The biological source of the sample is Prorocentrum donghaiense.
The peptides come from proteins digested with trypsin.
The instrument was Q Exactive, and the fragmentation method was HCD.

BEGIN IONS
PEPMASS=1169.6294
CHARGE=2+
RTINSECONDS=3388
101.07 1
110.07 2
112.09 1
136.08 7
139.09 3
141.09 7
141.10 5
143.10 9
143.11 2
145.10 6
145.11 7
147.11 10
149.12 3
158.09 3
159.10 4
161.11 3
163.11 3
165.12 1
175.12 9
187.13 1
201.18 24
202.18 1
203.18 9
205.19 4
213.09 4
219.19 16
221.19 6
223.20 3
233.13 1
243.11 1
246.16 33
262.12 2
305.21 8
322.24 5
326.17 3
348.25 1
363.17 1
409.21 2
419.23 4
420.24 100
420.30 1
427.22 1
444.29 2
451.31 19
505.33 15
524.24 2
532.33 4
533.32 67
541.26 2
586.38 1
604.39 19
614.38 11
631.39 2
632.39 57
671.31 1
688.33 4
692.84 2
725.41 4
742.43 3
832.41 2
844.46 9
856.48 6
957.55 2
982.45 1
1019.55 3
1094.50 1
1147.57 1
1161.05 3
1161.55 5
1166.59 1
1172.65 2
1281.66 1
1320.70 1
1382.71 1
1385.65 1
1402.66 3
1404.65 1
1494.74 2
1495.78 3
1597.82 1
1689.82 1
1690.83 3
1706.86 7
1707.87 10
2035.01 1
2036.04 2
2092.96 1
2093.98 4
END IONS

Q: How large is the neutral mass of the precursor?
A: From (m/z − 1.00728) × 2 we get 2337.244 Da.

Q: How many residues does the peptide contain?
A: Residue count: 14.

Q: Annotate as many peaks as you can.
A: 451.31 = y1 +K[+304.2054], 614.38 = y2 +Y, 742.43 = y3 +Q, 856.48 = y4 +N, 1019.55 = y5 +Y, 1166.59 = y6 +F, 1706.86 = y11, 420.24 = b1 +[+304.2054]-D, 533.32 = b2 +L, 632.39 = b3 +V, 844.46 = b5 +PD, 957.55 = b6 +L, 1172.65 = b8 +TN, 725.41 = y3-NH3, 1689.82 = y11-NH3, 505.33 = a2, 604.39 = a3, 213.09 = PD internal, 243.11 = NQ internal, 262.12 = NF internal, 326.17 = PDL internal, 427.22 = PDLT internal, 101.07 = immonium Q, 136.08 = immonium Y, 305.21 = whole tag, 1707.87 = y11 isotope

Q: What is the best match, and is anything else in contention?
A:
1. [+304.2054]-DLVPDLTNFYNQYK[+304.2054]: 99%